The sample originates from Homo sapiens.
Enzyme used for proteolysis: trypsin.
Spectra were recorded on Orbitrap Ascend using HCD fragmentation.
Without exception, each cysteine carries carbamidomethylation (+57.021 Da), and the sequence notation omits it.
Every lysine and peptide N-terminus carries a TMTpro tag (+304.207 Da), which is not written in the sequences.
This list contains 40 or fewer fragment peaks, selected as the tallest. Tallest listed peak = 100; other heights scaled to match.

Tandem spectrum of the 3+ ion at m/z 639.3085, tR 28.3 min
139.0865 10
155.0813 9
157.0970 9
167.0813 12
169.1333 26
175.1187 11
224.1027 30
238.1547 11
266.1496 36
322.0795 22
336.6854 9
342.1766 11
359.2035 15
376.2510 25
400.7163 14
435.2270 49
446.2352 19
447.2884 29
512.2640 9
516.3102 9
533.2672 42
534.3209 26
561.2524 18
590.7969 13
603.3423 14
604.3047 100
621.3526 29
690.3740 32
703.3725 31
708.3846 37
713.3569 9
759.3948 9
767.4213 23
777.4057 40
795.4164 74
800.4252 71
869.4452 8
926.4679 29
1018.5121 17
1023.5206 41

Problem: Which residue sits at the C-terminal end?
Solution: Arginine, R.

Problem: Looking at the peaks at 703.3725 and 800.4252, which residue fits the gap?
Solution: The difference is 97.0527, which corresponds to proline (P), residue mass 97.0528.

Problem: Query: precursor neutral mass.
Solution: Mass (neutral) 1914.904 Da, computed as (m/z − 1.00728) × 3.

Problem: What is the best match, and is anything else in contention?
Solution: AASSSSPGS(+79.97)PVASSPSR, probability 99%

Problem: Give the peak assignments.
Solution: y1 (175.12), y3 (359.20), y4 (446.24), y5 (533.27), y6 (604.30), y7 (703.37), y8 (800.43), y8^2 (400.72), y11^2 (561.25), b1 (376.25), b2 (447.29), b3 (534.32), b4 (621.35), b5 (708.38), b6 (795.42), y3-17 (342.18), y9-98 (869.45), y9-98^2 (435.23), y10-98 (926.47), y11-98 (1023.52), y11-98^2 (512.26), b3-18 (516.31), b4-18 (603.34), b5-18 (690.37), b6-18 (777.41), b9-98 (1018.51), a6 (767.42), int. PG (155.08), int. PGS(+79.97) (322.08)

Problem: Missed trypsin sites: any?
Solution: None were missed.

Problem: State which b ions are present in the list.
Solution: b1, b2, b3, b4, b5 and b6.

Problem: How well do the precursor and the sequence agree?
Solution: The calculated m/z is 639.3076, so the error is +1.4 ppm.

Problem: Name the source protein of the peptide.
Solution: Golgi-specific brefeldin A-resistance guanine nucleotide exchange factor 1 (GBF1, Q92538), residues 1777 to 1793.